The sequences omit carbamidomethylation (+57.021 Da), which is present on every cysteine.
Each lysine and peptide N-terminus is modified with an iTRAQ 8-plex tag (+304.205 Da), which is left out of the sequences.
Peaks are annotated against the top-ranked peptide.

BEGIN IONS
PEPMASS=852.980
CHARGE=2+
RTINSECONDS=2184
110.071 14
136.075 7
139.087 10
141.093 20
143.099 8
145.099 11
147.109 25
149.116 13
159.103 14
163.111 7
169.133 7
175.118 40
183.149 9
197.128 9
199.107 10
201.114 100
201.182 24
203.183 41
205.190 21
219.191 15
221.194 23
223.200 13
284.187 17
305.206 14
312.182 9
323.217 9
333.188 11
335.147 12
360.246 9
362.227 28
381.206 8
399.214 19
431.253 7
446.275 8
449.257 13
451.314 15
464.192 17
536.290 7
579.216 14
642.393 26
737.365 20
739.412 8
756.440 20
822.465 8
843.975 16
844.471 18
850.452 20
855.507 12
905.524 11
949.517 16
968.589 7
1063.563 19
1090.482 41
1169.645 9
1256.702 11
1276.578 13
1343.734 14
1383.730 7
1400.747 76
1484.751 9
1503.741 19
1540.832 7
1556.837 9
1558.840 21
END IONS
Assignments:
175.118	y1 +R
333.188	y3 +SA
446.275	y4 +L
642.393	y6 +PV
756.440	y7 +N
855.507	y8 +V
968.589	y9 +L
1169.645	y11 +SN
1256.702	y12 +S
1343.734	y13 +S
536.290	b3 +GSS
737.365	b5 +SN
850.452	b6 +L
949.517	b7 +V
1063.563	b8 +N
739.412	y7-NH3
431.253	b2-H2O
822.465	a6
843.975	precursor-H2O 2+
844.471	precursor-NH3 2+
Peptide call: GSSSNLVNPVLSAR (tentative, 50%); or GSSSNIVNPVLSAR (tentative, 50%)
Observed mass: 1703.945 Da

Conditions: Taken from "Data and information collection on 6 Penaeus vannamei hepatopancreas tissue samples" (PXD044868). The biological material was derived from Penaeus vannamei. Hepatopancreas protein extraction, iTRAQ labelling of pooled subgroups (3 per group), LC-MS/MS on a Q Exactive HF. Proteolysis: trypsin. MS instrument: Q Exactive HF.